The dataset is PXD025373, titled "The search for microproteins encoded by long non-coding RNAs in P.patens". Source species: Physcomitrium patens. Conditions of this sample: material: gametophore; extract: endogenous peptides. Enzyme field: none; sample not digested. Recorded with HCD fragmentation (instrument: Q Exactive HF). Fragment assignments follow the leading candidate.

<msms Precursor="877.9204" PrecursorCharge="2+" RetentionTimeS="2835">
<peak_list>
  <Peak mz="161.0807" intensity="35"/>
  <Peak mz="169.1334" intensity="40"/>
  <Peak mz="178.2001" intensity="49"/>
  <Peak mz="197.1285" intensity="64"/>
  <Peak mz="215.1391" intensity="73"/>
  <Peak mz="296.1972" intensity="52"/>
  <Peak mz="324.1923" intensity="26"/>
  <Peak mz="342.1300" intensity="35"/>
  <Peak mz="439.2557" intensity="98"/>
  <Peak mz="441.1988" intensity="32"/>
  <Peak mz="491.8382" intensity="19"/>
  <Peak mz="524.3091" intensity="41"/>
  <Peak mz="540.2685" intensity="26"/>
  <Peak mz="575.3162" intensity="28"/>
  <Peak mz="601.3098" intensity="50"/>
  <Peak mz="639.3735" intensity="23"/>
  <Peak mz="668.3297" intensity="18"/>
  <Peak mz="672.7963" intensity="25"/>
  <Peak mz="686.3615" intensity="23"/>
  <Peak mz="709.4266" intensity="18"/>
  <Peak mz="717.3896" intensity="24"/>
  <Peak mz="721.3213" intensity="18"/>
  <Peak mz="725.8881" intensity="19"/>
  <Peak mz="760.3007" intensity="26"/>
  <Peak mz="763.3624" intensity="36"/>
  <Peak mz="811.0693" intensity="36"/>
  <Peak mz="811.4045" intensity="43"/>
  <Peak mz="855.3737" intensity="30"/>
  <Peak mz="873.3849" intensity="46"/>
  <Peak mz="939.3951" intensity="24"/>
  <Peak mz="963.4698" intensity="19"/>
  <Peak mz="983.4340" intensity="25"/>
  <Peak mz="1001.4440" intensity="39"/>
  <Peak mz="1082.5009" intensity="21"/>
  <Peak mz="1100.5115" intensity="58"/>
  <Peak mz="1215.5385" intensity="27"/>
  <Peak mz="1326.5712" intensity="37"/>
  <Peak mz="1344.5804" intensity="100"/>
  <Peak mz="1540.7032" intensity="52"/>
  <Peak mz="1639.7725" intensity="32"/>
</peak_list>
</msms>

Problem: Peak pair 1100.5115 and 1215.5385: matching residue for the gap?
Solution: A gap of 115.0270 fits aspartate (D), residue mass 115.0269.

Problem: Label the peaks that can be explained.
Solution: 1344.5804 = b11; 215.1391 = y2; 197.1285 = y2-H2O; 1100.5115 = b9; 1540.7032 = b13; 296.1972 = y3-H2O; 873.3849 = b7; 1001.4440 = b8; 1326.5712 = b11-H2O; 342.1300 = int(DEP); 441.1988 = int(VDEP); 1639.7725 = b14; 855.3737 = b7-H2O; 1215.5385 = b10; 760.3007 = b6; 672.7963 = b11^2; 983.4340 = b8-H2O; 1082.5009 = b9-H2O; 721.3213 = b12^2

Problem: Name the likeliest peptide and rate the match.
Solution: EEKDEEIQVDEPVVP
Probability correct: 99%

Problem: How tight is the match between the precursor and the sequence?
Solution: The theoretical value, m/z 877.9202, yields a relative error of +0.3 ppm.

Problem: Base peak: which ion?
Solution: Peak m/z 1344.5804 -> b11: the first 11 residues (EEKDEEIQVDE), charge 1+.

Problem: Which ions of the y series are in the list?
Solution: y2.

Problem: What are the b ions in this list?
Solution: b6, b7, b8, b9, b10, b11, b12, b13 and b14.